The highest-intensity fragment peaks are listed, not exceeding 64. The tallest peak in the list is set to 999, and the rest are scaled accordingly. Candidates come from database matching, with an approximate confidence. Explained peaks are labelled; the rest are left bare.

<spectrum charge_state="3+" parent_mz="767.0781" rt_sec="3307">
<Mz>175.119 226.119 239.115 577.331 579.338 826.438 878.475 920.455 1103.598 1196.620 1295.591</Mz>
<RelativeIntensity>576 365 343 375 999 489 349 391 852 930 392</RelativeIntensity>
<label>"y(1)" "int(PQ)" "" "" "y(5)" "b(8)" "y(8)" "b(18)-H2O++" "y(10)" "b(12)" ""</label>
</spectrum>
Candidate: AREVAEGILAADPQLADHPGLR
ID confidence: 0.60
Could also be: other - 0.40
Neutral mass: 2298.212 Da

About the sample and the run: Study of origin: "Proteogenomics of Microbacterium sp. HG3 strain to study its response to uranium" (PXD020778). organism=Microbacterium sp. Digestion of the proteins employed trypsin. MS/MS acquired on Q Exactive HF.